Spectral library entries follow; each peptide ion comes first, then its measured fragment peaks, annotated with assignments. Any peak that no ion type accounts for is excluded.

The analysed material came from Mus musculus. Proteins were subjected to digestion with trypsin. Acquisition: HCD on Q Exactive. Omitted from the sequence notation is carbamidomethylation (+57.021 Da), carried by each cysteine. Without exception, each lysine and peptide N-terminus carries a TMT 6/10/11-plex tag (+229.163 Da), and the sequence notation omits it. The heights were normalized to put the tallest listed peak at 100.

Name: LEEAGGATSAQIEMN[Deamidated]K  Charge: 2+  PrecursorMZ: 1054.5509
230.1701;69 "intact tag"
315.2594;11 "a1"
343.2541;14 "b1"
359.2478;1 "y1-NH3"
376.2754;100 "y1"
444.3016;9 "a2"
472.2967;22 "b2"
474.2754;5 "y2-NH3"
491.3024;22 "y2"
573.3450;9 "a3"
601.3387;24 "b3"
622.3425;11 "y3"
644.3801;2 "a4"
672.3757;12 "b4"
729.3942;5 "b5"
733.3734;1 "y4-H2O"
751.3853;5 "y4"
786.4182;9 "b6"
829.4614;3 "a7"
857.4529;8 "b7"
864.4706;5 "y5"
958.5033;5 "b8"
1045.5389;4 "b9"
1046.5370;5 "y7-NH3"
1098.5590;1 "b10-H2O"
1116.5732;1 "b10"
1117.5706;1 "b10 isotope"
1244.6307;6 "b11"
1357.7133;1 "b12"
1436.7249;3 "y12"
1486.7501;3 "b13"
1487.7551;5 "b13 isotope"
P(correct): 0.99

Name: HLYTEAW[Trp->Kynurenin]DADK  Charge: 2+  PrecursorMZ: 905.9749
110.0717;6 "imm. H"
136.0760;2 "imm. Y"
230.1705;100 "intact tag"
339.2345;16 "a1"
359.2489;2 "y1-NH3"
367.2295;43 "b1"
376.2761;60 "y1"
452.3189;5 "a2"
480.3135;27 "b2"
491.3026;2 "y2"
544.3280;1 "y3-H2O"
562.3406;19 "y3"
615.3830;2 "a3"
643.3770;6 "b3"
677.3673;5 "y4"
726.4138;2 "b4-H2O"
744.4245;2 "b4"
850.4098;2 "y5-NH3"
867.4405;2 "y5"
873.4659;5 "b5"
938.4775;7 "y6"
944.5078;1 "b6"
1067.5208;1 "y7"
1168.5665;5 "y8"
1331.6368;2 "y9"
1332.6378;2 "y9 isotope"
1444.7231;1 "y10"
P(correct): 0.90

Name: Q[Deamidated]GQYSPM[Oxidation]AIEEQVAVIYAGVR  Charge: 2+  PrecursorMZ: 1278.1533
112.0872;2 "imm. R-NH3"
136.0757;9 "imm. Y"
158.0923;6 "y1-NH3"
175.1189;24 "y1"
230.1701;100 "intact tag"
241.0811;4 "int. EE-H2O"
245.0953;2 "int. PM[Oxidation]"
259.0921;4 "int. EE"
292.1289;2 "int. QY"
314.1822;5 "y3-NH3"
316.1323;4 "int. PM[Oxidation]A"
331.2191;19 "a1"
359.2124;45 "b1"
385.2183;5 "y4-NH3"
402.2453;10 "y4"
416.2340;19 "b2"
516.2976;22 "a3"
544.2927;45 "b3"
548.2820;2 "y5-NH3"
565.3083;15 "y5"
678.3932;14 "y6"
679.3586;34 "a4"
707.3560;31 "b4"
766.3914;19 "a5"
776.3779;13 "b5-H2O"
777.4623;4 "y7"
794.3870;37 "b5"
848.4968;10 "y8"
947.5669;5 "y9"
974.4781;8 "b7-CH4SO"
1045.5181;8 "b8-CH4SO"
1075.6191;8 "y10"
1158.5957;6 "b9-CH4SO"
1204.6619;6 "y11"
1246.1542;16 "precursor-CH4SO++"
1246.6552;36 "precursor-CH4SO++ isotope"
1287.6395;4 "b10-CH4SO"
1333.7092;6 "y12"
1334.7046;6 "y12 isotope"
1446.7808;5 "y13"
1697.9291;11 "y16-CH4SO"
1698.9193;13 "y16-CH4SO isotope"
P(correct): 0.95